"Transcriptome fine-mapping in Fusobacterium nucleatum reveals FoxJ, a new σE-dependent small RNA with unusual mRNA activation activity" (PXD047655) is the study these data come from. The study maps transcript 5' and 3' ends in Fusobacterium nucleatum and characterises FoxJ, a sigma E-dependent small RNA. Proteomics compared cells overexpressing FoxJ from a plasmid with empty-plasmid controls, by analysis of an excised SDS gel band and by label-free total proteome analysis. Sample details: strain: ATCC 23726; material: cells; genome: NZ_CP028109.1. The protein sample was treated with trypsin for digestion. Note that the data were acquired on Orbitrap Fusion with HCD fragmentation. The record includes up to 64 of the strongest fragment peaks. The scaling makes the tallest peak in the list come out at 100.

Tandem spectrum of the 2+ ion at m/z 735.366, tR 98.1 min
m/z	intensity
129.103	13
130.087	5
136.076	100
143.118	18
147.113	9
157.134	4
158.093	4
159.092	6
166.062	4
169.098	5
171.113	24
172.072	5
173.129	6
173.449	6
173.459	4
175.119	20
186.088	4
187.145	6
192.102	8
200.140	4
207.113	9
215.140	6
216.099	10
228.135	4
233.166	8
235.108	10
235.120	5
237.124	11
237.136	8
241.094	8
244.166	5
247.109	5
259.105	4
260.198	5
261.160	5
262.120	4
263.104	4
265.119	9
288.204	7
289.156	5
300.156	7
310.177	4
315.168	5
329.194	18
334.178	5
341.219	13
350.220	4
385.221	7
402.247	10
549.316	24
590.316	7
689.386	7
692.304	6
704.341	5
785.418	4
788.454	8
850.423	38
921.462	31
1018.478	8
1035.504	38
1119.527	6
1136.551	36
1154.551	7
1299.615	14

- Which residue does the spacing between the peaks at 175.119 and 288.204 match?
  The gap is 113.085, which matches leucine or isoleucine (L/I), residue mass 113.084.

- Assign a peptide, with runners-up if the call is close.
  1. VAYTNADWFNIR, firm, 99%

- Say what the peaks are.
  136.08 immonium Y
1035.50 y8+
850.42 y6+
1136.55 y9+
921.46 y7+
549.32 y4+
171.11 b2+
175.12 y1+
143.12 a2+
1299.62 y10+
237.12 int. YT-CO
402.25 y3+
235.11 int. AY
216.10 int. TN
207.11 int. AY-CO
265.12 int. YT
1018.48 y8-NH3+
288.20 y2+
385.22 y3-NH3+
1119.53 y9-NH3+
159.09 immonium W
247.11 int. YT-H2O
334.18 b3+
200.14 int. NI-CO
186.09 int. NA
228.14 int. NI
262.12 int. FN
158.09 y1-NH3+